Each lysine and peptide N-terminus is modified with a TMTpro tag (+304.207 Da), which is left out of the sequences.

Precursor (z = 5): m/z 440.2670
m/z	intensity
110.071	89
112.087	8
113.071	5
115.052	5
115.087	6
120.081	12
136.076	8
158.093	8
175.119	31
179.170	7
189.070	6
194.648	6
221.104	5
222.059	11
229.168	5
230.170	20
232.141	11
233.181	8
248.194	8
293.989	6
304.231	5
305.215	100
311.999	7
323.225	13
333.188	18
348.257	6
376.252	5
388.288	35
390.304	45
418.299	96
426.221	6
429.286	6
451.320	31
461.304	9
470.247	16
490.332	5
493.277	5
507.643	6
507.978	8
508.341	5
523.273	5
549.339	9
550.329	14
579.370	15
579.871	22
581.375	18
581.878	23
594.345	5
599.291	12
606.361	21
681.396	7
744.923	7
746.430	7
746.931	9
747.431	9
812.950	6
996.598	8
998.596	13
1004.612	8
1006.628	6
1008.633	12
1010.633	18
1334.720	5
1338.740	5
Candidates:
- LMGAGKKEHTGR, probability 99%
Modified residues: only the fixed ones | Monoisotopic mass: 2196.2983 Da | Mass error: +0.2 ppm | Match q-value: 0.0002 | Source protein: Small acidic protein (SMAP, O00193) | Taxon: Homo sapiens | Neutral mass: 2196.299 Da | Residues whose order the peaks leave open: G5-K7
Peaks accounted for: 110.071 is H immonium, 112.087 is R-NH3 immonium, 158.093 is y1-NH3, 175.119 is y1, 232.141 is y2, 305.215 is intact tag, 333.188 is y3, 390.304 is a1, 418.299 is b1, 470.247 is y4, 507.643 is y8+++, 507.978 is y8+++ isotope, 549.339 is b2, 550.329 is y10+++, 599.291 is y5, 606.361 is b3

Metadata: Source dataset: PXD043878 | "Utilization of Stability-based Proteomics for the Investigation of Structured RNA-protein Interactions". Source organism: Homo sapiens. Conditions of this sample: strain: LNCaP; material: nuclear lysate. Digestion of the proteins employed trypsin. These are HCD spectra acquired on Orbitrap Exploris 480.